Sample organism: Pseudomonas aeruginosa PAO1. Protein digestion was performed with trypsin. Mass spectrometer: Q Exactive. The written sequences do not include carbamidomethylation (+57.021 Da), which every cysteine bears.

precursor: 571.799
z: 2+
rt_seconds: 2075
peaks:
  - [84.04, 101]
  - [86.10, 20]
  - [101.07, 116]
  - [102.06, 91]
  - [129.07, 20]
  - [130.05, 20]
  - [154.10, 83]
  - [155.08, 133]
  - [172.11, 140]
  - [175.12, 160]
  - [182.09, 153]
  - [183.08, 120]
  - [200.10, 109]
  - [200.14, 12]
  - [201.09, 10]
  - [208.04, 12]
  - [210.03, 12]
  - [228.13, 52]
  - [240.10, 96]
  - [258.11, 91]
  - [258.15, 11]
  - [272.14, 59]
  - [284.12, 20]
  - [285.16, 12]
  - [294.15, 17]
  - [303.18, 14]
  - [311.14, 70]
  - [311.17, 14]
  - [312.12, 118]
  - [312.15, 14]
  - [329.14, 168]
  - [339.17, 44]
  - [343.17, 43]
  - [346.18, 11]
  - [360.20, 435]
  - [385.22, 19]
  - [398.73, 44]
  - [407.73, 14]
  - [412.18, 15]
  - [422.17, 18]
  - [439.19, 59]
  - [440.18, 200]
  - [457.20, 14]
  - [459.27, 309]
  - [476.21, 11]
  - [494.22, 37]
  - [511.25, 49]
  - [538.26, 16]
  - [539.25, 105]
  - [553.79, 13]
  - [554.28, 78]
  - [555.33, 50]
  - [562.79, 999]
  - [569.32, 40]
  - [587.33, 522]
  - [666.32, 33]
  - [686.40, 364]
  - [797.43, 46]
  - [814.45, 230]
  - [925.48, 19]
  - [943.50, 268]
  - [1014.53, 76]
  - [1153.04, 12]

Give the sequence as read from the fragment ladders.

The precursor at m/z 571.799 with charge 2+ has a neutral mass of 1141.583 Da.

y series, C-terminal end first, starting from the mass of water plus a proton (19.018):
y1 175.12: +156.10 = R
y2 303.18: +128.06 = Q
y3 360.20: +57.02 = G
y4 459.27: +99.07 = V
y5 587.33: +128.06 = Q
y6 686.40: +99.07 = V
y7 814.45: +128.05 = Q
y8 943.50: +129.05 = E
y9 1014.53: +71.03 = A
Mass difference, last y ion to MH+: 128.06 = Q

b-ion ladder, read starting at the N-terminus, from a single proton (1.007):
b2 200.10: +199.09 = possibly A + Q
b3 329.14: +129.04 = E
b4 457.20: +128.06 = Q

Answer: the peptide is QAEQVQVGQR, with calculated mass 1141.584 Da.

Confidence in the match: 99%
Peak assignments: p-H2O 2+ = 562.79, y5 = 587.33, y3 = 360.20, y6 = 686.40, y4 = 459.27, y8 = 943.50, y7 = 814.45, b4-NH3 = 440.18, b3 = 329.14, y1 = 175.12, b2-H2O = 182.09, a2 = 172.11, b2-NH3 = 183.08, b3-NH3 = 312.12, a1 = 101.07, b2 = 200.10, b5-NH3 = 539.25, immonium E-H2O = 84.04, internal EQ-H2O = 240.10, immonium E = 102.06, internal EQ = 258.11, y9 = 1014.53, b3-H2O = 311.14, b4-H2O = 439.19, internal QV = 228.13, y7-NH3 = 797.43, y3-NH3 = 343.17, b6-H2O = 666.32, y8-H2O = 925.48, b5-H2O = 538.26, y7 2+ = 407.73, y2 = 303.18, b4 = 457.20, internal QVG = 285.16, internal QV-CO = 200.14, internal AE = 201.09